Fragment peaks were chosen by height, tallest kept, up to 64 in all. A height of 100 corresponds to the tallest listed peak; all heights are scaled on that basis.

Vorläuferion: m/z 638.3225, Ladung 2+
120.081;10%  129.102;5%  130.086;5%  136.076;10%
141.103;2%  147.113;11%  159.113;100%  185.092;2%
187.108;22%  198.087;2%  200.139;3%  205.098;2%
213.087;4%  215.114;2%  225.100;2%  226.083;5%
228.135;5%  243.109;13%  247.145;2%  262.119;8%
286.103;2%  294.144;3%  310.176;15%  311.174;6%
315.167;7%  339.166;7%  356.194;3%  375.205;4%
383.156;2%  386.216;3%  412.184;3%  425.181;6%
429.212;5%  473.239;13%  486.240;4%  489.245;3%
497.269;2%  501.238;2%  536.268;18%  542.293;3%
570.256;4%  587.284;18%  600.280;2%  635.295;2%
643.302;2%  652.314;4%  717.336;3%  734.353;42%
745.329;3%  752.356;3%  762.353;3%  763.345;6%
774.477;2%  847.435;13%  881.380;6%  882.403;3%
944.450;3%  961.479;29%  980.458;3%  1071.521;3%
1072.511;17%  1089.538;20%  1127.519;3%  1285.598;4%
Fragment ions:
| m/z | ion |
|---|---|
| 120.08 | F immonium |
| 129.10 | y1-H2O |
| 130.09 | y1-NH3 |
| 136.08 | Y immonium |
| 147.11 | y1 |
| 159.11 | a2 |
| 187.11 | b2 |
| 200.14 | VQ-CO internal |
| 215.11 | QN-CO internal |
| 228.14 | VQ internal |
| 243.11 | QN internal |
| 262.12 | FN internal |
| 310.18 | y2 |
| 315.17 | b3 |
| 356.19 | QNI internal |
| 375.21 | NIF internal |
| 412.18 | b4-NH3 |
| 425.18 | FNY internal |
| 429.21 | b4 |
| 473.24 | y3 |
| 489.25 | NIFN internal |
| 542.29 | b5 |
| 570.26 | y4-NH3 |
| 587.28 | y4 |
| 734.35 | y5 |
| 847.44 | y6 |
| 944.45 | y7-NH3 |
| 961.48 | y7 |
| 1072.51 | y8-NH3 |
| 1089.54 | y8 |
ID: SVQNIFNYYK - 99%
Molecular formula: C60H86N14O17
Monoisotopic mass: 1274.6295 Da
Precursor mass error: +0.7 ppm
Explained intensity: 76%
Bond coverage: 8 of 9
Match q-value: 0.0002
Organism: Aspergillus oryzae
Precursor neutral mass: 1274.630 Da
Order not shown by the fragments: S1-V2

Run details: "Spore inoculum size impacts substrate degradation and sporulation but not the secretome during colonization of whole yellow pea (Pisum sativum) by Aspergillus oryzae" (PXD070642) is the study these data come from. Species in the dataset: Lathyrus oleraceus and Aspergillus oryzae RIB40. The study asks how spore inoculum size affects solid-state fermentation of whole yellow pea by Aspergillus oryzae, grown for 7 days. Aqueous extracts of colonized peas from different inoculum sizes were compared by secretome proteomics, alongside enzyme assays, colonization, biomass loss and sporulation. Conditions of this sample: material: aqueous extract of colonized pea; time: 7 days; medium: whole yellow pea (solid-state fermentation). Peptides were generated by digestion with trypsin. Recorded on Orbitrap Exploris 480.